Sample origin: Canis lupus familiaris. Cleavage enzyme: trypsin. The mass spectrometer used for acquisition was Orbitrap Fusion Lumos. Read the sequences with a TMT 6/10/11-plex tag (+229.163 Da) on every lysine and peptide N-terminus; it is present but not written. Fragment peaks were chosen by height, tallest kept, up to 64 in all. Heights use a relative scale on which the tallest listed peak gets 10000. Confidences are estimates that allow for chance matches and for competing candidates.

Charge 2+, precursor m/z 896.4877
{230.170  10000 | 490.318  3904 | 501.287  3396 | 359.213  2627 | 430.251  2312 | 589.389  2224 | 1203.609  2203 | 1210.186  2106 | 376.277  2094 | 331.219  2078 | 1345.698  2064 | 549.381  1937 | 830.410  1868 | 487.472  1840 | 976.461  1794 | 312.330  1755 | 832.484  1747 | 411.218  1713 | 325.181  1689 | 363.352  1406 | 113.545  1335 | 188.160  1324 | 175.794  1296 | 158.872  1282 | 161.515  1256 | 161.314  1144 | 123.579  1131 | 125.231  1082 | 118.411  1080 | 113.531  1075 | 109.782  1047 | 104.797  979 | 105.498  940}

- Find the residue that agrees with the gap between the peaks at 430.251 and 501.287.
  With a residue mass of 71.037, alanine (A) matches the gap of 71.036.

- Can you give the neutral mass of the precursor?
  The neutral mass is 1790.961 Da, from (m/z − 1.00728) × 2.

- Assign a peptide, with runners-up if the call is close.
  #1 EAATNMENIVNK (prob. 99%)

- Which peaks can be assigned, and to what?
  230.17 whole tag, 490.32 y2, 501.29 b3, 359.21 b1, 430.25 b2, 589.39 y3, 376.28 y1, 331.22 a1, 1345.70 y10-NH3, 976.46 b7